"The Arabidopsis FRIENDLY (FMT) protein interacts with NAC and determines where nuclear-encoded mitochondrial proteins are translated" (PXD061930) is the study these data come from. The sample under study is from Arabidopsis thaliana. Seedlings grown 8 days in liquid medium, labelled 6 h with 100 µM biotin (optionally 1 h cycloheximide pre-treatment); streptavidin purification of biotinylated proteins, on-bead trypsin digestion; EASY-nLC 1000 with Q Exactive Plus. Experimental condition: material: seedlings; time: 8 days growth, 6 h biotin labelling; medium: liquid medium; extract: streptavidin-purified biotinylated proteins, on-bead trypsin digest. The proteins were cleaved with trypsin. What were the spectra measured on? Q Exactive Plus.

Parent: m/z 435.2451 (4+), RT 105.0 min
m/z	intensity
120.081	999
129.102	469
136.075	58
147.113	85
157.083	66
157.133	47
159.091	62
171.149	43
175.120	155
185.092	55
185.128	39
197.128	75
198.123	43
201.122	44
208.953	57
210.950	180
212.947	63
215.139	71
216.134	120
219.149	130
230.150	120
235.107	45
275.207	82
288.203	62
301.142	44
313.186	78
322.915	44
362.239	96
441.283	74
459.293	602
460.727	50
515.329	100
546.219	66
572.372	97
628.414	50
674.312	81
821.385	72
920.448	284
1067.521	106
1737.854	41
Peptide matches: {"FVKPAFDDFVLPSKK": "high"}
Mods: none; Formula: C85H128N18O21; Calculated monoisotopic mass: 1736.9501 Da; Mass error: +0.7 ppm; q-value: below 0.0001; Measured neutral mass: 1736.951 Da; Residues whose order the peaks leave open: F1-D8
Identified fragments:
| m/z | ion |
|---|---|
| 147.113 | y1 |
| 275.207 | y2 |
| 362.239 | y3 |
| 459.293 | y4 |
| 230.150 | y4^2 |
| 572.372 | y5 |
| 920.448 | b8 |
| 460.727 | b8^2 |
| 1067.521 | b9 |
| 129.102 | y1-H2O |
| 441.283 | y4-H2O |
| 219.149 | a2 |
| 185.092 | internal PS |
| 198.123 | internal SK-H2O |
| 216.134 | internal SK |
| 313.186 | internal PSK |
| 546.219 | internal PAFDD |
| 120.081 | F immonium |